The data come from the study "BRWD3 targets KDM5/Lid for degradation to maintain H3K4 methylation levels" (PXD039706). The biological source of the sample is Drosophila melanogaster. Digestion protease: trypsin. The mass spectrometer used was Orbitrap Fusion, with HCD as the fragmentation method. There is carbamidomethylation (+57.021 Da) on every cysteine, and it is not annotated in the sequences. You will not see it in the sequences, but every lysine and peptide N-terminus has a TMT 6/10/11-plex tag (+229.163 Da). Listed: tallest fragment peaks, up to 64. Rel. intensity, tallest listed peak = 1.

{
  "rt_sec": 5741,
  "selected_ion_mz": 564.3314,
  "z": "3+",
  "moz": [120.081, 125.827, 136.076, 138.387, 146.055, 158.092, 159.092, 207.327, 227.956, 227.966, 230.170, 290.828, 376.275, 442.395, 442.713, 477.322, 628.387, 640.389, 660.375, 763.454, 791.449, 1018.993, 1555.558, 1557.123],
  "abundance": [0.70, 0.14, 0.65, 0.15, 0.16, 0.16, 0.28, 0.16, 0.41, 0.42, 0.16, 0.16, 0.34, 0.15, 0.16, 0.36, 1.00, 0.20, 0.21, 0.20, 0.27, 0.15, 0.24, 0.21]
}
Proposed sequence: GIIDYIFYTK
ID confidence: very high, 99%
Other possibilities: n/a
Modifications: only the fixed ones
Molecular formula: C77[13C]8H129N13[15N]2O20
Calculated monoisotopic mass: 1689.9747 Da
Error: -1.4 ppm
Matched intensity: 55%
Bonds covered: 5 of 9
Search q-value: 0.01
Species: Drosophila melanogaster
Annotated peaks: {"376.275": "y1", "477.322": "y2", "640.389": "y3", "628.387": "b4", "791.449": "b5", "763.454": "a5", "120.081": "immonium F", "136.076": "immonium Y", "230.170": "cleaved tag"}